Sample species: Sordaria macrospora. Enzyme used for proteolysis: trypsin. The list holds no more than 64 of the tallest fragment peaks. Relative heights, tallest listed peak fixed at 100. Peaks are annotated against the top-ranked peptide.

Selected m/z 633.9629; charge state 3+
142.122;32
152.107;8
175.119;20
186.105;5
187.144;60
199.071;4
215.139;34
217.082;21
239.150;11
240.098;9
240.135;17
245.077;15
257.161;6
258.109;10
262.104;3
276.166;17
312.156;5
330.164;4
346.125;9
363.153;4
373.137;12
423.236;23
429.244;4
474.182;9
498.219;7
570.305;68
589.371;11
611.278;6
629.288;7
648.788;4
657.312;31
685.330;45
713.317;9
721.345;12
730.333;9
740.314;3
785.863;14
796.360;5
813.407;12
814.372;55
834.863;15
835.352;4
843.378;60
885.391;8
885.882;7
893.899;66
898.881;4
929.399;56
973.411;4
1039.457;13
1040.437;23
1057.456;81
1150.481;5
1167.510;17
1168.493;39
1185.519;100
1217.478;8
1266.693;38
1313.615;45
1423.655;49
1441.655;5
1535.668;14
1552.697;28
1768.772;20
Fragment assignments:
  1185.519 y9
  1057.456 y8
  570.305 y4
  893.899 y14++
  843.378 y13++
  187.144 a2
  929.399 y7
  814.372 y6
  1423.655 y11-H2O
  685.330 y5
  1313.615 y10
  1168.493 y9-NH3
  215.139 b2
  657.312 y10++
  1552.697 y12-H2O
  423.236 y3
  1040.437 y8-NH3
  217.082 internal TD
  1768.772 y14-H2O
  175.119 y1
  1167.510 y9-H2O
  276.166 y2
  245.077 internal DE
  834.863 y13-NH3++
  785.863 y12++
  1039.457 y8-H2O
  373.137 internal DEQ
  721.345 y11++
  258.109 internal EQ
  346.125 internal TDE
  240.098 internal EQ-H2O
  474.182 internal TDEQ
  885.391 y14-NH3++
  257.161 internal QK
  796.360 y6-H2O
  1441.655 y11
  312.156 b3-H2O
  648.788 y10-NH3++
  330.164 b3
  199.071 internal TD-H2O
Peptide matches:
#1 ITDEQKQQDEDFFTR: confident, 99%
PTMs: none
Elemental formula: C81H122N22O31
Calculated mass: 1898.8646 Da
Precursor error: +1.2 ppm
Cleavages seen: 14 of 14
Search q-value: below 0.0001
From protein: AB hydrolase-1 domain-containing protein (SMACR_09322, A0A8S8ZMF7)
Location: 357-371
Species: Sordaria macrospora
Residues the ladder does not order: none